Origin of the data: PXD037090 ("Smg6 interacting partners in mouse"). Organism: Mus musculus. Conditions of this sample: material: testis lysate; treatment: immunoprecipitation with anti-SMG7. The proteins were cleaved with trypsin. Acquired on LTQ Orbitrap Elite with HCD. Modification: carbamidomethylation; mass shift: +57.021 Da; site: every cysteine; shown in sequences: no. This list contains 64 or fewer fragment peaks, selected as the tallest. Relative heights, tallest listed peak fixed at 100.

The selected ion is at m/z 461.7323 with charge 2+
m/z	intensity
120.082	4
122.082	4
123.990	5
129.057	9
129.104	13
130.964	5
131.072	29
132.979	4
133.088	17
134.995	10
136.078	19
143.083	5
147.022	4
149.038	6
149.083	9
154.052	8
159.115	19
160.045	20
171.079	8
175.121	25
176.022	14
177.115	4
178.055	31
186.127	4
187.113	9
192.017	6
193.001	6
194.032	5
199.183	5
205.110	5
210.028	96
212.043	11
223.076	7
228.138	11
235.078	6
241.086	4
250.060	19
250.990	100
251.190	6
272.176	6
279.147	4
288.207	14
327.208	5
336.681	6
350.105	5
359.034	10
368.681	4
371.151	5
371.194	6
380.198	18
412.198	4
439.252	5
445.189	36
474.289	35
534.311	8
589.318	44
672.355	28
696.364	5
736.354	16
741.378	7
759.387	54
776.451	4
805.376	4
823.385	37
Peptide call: VSM[Oxidation]DWLR
Match confidence: highly likely, 90%
Also possible: none found
Mods: oxidation on M3
Molecular formula: C40H63N11O12S
Monoisotopic mass: 921.4378 Da
Mass error: +13.2 ppm
Matched intensity: 34%
Bonds covered: 6 of 6
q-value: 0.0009
Source protein: Nonsense-mediated mRNA decay factor SMG7 (Smg7, Q5RJH6)
Position in protein: 365-371
Species: Mus musculus
Observed mass: 921.450 Da
Fragment annotation: 759.387 (y6-CH4SO), 589.318 (y4), 823.385 (y6), 474.289 (y3), 672.355 (y5-CH4SO), 175.121 (y1), 159.115 (a2), 380.198 (y6-CH4SO(2+)), 736.354 (y5), 288.207 (y2), 187.113 (b2), 336.681 (y5-CH4SO(2+)), 350.105 (int SM[Oxidation]D), 805.376 (y6-H2O), 368.681 (y5(2+)), 412.198 (y6(2+))